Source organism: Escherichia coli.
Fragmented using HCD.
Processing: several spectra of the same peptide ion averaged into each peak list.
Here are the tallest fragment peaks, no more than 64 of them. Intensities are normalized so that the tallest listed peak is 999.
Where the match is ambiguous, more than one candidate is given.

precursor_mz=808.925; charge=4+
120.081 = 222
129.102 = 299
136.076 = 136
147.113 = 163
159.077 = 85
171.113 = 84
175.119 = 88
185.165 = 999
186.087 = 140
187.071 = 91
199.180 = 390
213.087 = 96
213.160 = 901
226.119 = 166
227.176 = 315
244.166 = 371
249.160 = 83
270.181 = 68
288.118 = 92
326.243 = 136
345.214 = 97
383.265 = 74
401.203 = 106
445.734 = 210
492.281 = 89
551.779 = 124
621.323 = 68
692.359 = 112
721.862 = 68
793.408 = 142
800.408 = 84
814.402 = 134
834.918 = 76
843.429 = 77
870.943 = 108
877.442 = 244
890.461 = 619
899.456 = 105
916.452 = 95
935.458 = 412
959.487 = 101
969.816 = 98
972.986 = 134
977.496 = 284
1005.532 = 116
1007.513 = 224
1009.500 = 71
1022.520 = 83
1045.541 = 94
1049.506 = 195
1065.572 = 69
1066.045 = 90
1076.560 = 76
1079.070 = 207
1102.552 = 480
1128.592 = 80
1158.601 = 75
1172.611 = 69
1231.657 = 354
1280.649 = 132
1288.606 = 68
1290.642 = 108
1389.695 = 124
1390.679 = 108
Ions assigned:
F immonium: 120.081
y(1)-H2O: 129.102
Y immonium: 136.076
y(1): 147.113
internal-IG: 171.113
a(2): 185.165
internal-GQ: 186.087
internal-LL-CO: 199.180
b(2): 213.160
internal-LL: 227.176
y(2): 244.166
b(3): 326.243
y(3): 345.214
y(8)^2: 445.734
y(4): 492.281
y(5): 621.323
y(6): 692.359
y(7): 793.408
y(8): 890.461
y(9)-H2O: 959.487
y(26)^3: 969.816
y(9): 977.496
b(18)^2: 1005.532
y(27)^3: 1007.513
y(10): 1076.560
b(19)^2: 1079.070
b(20)^2: 1128.592
y(12): 1280.649
Proposed sequence: VLLYTDGRPNKPYHGQIGFVSPTAEFTPK
Match probability: 0.99
Modified residues: none; Explained intensity: 60%; Cleavages seen: 14 of 28